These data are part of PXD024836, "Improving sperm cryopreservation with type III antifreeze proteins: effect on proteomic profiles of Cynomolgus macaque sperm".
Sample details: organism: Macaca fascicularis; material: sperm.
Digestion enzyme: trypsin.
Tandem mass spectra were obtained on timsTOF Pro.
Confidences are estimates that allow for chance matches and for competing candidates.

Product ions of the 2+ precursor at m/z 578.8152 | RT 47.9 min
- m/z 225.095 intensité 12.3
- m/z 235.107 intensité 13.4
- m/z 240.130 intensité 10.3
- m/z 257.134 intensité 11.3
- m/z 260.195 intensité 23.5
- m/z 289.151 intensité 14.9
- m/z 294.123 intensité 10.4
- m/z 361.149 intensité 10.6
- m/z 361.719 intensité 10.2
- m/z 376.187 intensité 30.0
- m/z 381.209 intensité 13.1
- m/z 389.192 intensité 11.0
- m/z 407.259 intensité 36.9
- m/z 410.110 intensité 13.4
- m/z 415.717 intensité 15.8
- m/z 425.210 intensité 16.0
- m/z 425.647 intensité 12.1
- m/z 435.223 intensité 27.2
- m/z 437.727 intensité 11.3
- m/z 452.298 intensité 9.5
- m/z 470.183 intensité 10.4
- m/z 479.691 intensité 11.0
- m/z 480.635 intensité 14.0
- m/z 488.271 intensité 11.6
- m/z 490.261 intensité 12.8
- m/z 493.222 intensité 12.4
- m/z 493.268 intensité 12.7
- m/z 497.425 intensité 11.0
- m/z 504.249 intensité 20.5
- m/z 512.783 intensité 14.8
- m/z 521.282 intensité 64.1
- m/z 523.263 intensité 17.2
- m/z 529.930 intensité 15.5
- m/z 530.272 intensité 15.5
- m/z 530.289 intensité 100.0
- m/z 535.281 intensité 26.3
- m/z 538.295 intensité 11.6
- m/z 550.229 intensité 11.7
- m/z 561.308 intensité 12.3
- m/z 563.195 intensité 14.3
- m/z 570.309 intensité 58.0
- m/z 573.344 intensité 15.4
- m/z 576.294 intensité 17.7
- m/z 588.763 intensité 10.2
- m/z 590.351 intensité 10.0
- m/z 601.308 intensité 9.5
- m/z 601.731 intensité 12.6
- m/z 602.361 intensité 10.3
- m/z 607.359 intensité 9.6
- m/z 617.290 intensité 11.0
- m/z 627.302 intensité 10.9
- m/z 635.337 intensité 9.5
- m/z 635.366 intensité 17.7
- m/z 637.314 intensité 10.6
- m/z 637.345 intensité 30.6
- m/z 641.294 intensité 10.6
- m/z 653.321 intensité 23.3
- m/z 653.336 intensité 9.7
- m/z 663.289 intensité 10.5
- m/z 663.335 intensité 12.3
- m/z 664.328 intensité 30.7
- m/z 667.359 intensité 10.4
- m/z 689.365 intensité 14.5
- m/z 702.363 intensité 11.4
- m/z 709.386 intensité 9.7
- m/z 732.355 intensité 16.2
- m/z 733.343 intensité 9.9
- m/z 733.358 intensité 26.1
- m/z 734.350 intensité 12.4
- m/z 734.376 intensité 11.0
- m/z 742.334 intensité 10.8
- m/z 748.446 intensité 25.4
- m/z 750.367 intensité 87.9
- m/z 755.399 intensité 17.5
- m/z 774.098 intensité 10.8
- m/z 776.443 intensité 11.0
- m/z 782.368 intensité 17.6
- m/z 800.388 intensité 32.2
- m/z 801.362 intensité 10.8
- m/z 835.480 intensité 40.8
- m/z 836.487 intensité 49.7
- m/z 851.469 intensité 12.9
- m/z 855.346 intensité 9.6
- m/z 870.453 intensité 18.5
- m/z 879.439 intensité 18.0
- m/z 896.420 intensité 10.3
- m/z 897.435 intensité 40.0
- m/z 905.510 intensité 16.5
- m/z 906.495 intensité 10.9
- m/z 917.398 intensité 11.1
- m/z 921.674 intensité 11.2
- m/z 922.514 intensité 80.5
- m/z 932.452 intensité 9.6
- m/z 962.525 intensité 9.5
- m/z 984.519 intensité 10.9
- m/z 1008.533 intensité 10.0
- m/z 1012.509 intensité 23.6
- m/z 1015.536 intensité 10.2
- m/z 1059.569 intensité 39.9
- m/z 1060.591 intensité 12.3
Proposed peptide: PHSSLLDFLK
Estimated probability: 99%
Modified residues: none
Elemental formula: C54H85N13O15
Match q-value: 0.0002
Precursor neutral mass: 1155.616 Da
Fragment annotation: y(2)+ 260.195; y(3)+ 407.259; y(5)+ 635.366; y(6)+ 748.446; y(7)+ 835.480; y(8)+ 922.514; y(9)+ 1059.569; y(9)++ 530.289; b(6)+ 635.337; b(7)+ 750.367; b(8)+ 897.435; y(9)-H2O++ 521.282; b(5)-H2O+ 504.249; b(7)-H2O+ 732.355; parent-NH3++ 570.309; internal HSSL 425.210